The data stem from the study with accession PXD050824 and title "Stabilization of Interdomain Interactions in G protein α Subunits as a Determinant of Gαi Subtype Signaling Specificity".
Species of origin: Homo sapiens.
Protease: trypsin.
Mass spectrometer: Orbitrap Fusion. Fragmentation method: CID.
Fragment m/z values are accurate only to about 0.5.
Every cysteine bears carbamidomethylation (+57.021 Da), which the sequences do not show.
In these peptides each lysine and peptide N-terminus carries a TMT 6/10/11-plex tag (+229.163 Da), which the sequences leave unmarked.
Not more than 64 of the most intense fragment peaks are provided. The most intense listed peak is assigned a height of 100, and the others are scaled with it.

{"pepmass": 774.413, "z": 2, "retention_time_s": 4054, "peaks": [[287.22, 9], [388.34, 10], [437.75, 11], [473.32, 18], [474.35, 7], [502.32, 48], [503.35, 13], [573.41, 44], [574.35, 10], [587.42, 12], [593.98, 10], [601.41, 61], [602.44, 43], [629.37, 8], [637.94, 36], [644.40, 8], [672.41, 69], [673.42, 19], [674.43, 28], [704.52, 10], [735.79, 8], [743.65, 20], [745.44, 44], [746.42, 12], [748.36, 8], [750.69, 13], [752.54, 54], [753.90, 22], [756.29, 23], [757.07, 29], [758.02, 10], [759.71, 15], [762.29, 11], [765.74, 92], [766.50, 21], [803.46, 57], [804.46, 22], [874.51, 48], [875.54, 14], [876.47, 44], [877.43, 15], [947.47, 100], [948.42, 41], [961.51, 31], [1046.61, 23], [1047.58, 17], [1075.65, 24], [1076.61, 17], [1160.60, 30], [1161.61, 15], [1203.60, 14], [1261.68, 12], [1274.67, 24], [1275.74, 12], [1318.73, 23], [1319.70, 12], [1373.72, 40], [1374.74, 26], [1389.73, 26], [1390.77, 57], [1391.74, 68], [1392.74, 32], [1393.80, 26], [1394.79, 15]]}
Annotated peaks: 473.32 (y4), 587.42 (y5 +N), 674.43 (y6 +S), 745.44 (y7 +A), 876.47 (y8 +M), 947.47 (y9 +A), 1046.61 (y10 +V), 1160.60 (y11 +N), 1261.68 (y12 +T), 287.22 (b1 +G), 388.34 (b2 +T), 502.32 (b3 +N), 601.41 (b4 +V), 672.41 (b5 +A), 803.46 (b6 +M), 874.51 (b7 +A), 961.51 (b8 +S), 1075.65 (b9 +N), 1203.60 (b10 +Q), 1274.67 (b11 +A), 1373.72 (b12 +V), 573.41 (a4), 644.40 (a5), 765.74 (parent-H2O²⁺), 503.35 (b3 isotope), 673.42 (b5 isotope), 746.42 (y7 isotope), 804.46 (b6 isotope), 875.54 (b7 isotope), 877.43 (y8 isotope), 948.42 (y9 isotope), 1047.58 (y10 isotope), 1076.61 (b9 isotope), 1161.61 (y11 isotope), 1275.74 (b11 isotope), 1374.74 (b12 isotope)
Peptide: GTNVAMASNQAVR
ID confidence: 99%
Mods: only the fixed ones
Matched intensity: 64%
Backbone bonds with an ion: 12 of 12
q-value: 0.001
Species: Homo sapiens
Measured neutral mass: 1546.811 Da
Peptide ends: one end was not made by the enzyme
Order taken from the database: none